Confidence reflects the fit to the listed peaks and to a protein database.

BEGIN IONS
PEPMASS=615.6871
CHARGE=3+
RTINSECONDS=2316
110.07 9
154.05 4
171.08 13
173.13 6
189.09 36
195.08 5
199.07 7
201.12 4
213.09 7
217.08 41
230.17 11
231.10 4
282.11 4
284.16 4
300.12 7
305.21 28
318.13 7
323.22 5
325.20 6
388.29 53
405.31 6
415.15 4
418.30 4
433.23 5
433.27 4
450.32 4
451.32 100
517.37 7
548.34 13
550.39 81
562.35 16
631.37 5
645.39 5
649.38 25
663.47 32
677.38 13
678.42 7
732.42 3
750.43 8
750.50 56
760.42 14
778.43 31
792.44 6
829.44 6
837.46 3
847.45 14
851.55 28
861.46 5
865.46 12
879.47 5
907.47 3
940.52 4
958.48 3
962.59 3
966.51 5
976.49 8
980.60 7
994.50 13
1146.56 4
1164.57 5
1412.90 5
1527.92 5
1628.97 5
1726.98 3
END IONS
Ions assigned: 173.13 -> SL-CO internal | 189.09 -> a2 | 199.07 -> b2-H2O | 201.12 -> SL internal | 213.09 -> ET-H2O internal | 217.08 -> b2 | 231.10 -> ET internal | 300.12 -> b3-H2O | 305.21 -> cleaved tag | 318.13 -> b3 | 415.15 -> b4-H2O | 433.23 -> b5^2+ | 451.32 -> y1 | 548.34 -> DK(+304.21) internal | 550.39 -> y2 | 562.35 -> K(+304.21)E internal | 631.37 -> TDK(+304.21)-H2O internal | 649.38 -> TDK(+304.21) internal | 663.47 -> y3 | 677.38 -> DK(+304.21)E internal | 750.43 -> K(+304.21)ETS internal | 750.50 -> y4 | 778.43 -> ETDK(+304.21) internal | 837.46 -> a5 | 847.45 -> b5-H2O | 851.55 -> y5 | 865.46 -> b5 | 962.59 -> y6-H2O | 966.51 -> a6 | 976.49 -> b6-H2O | 980.60 -> y6 | 994.50 -> b6 | 1164.57 -> b8-H2O | 1412.90 -> y7 | 1527.92 -> y8 | 1628.97 -> y9
Possible sequences:
  SETDK(+304.21)ETSLVK(+304.21) 99%
Molecular formula: C67[13C]14H139N15[15N]4O28; Theoretical neutral mass: 1844.0388 Da; Precursor error: +0.4 ppm; Explained intensity: 76%; Bond coverage: 9 of 10; Observed mass: 1844.039 Da

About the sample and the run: Organism of origin: Rattus norvegicus. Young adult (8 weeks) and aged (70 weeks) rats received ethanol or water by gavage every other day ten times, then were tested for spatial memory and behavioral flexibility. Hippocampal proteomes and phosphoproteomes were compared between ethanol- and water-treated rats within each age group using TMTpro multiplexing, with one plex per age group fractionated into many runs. Experimental condition: material: hippocampus; time: young adult (8 weeks old at start); tmt mix: ethanol gavage and water gavage rats; fraction: 18. Protease used: trypsin. The experiment used Q Exactive HF as its mass spectrometer.